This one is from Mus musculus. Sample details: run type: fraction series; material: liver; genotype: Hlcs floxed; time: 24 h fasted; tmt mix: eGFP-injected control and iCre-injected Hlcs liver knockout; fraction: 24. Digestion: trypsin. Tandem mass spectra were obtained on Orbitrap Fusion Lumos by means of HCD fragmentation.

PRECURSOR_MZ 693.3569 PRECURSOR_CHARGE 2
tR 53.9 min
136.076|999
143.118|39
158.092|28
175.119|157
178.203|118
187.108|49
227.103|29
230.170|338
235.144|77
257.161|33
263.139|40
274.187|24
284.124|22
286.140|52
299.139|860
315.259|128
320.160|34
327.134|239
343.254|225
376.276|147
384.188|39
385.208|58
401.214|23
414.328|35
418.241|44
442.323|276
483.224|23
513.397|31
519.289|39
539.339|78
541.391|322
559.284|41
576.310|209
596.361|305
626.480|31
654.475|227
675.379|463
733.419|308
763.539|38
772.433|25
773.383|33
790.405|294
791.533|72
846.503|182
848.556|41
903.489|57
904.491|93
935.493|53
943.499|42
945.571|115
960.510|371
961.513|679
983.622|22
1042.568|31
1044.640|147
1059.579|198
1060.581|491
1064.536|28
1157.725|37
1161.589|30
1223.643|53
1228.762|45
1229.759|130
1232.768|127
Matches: {"YYVGIDVGTGSVR": "99%"}
Matched intensity: 46%
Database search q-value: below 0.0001
From protein: FGGY carbohydrate kinase domain-containing protein (Fggy, A2AJL3)
Order not shown by the fragments: G10-S11
Matched peaks: 136.08 -> imm(Y) | 158.09 -> y1-NH3 | 175.12 -> y1 | 187.11 -> internal SV | 235.14 -> internal YV-CO | 257.16 -> y2-NH3 | 263.14 -> internal YV | 274.19 -> y2 | 286.14 -> internal GID | 299.14 -> a2 | 320.16 -> internal YVG | 327.13 -> b2 | 385.21 -> internal VGID | 401.21 -> y4-NH3 | 418.24 -> y4 | 483.22 -> b4 | 519.29 -> y5 | 559.28 -> y6-NH3 | 576.31 -> y6 | 675.38 -> y7 | 773.38 -> y8-NH3 | 790.41 -> y8 | 903.49 -> y9 | 960.51 -> y10 | 1059.58 -> y11